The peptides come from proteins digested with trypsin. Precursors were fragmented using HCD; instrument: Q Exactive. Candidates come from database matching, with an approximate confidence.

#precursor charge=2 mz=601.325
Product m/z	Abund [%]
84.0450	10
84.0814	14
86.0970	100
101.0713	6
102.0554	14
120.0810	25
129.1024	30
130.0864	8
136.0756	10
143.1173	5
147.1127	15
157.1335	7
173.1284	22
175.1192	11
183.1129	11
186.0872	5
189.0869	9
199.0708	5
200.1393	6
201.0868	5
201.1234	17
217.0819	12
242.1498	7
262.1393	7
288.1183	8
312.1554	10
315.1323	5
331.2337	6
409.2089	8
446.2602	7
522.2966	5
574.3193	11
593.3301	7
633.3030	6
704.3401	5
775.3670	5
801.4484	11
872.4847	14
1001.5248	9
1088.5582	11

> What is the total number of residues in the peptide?
11 residues long.

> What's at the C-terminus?
Lysine (K).

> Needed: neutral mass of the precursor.
Computed: 1200.635 Da. Method: (m/z − 1.00728) × 2.

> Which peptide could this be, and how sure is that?
* ISEANIQDALK (prob. 0.99)

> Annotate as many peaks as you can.
imm L/I (86.0970), y1-H2O+ (129.1024), a2+ (173.1284), b2+ (201.1234), y1+ (147.1127), imm K-NH3 (84.0814), imm E (102.0554), y8+ (872.4847), internal SE (217.0819), y7+ (801.4484), b2-H2O+ (183.1129), y10+ (1088.5582), y5+ (574.3193), imm E-H2O (84.0450), b3-H2O+ (312.1554), internal SE-CO (189.0869), y9+ (1001.5248), internal SEA (288.1183), y1-NH3+ (130.0864), internal IQ (242.1498), y4+ (446.2602), y3+ (331.2337), imm Q (101.0713), internal EA (201.0868), internal EAN (315.1323), internal SE-H2O (199.0708), internal AN (186.0872)

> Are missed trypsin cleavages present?
No, none.

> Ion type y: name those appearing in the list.
y1, y3, y4, y5, y7, y8, y9 and y10.

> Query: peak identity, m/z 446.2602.
The identity of the m/z 446.2602 peak is y4+: the last 4 residues (DALK), charge 1+.

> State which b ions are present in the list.
b2.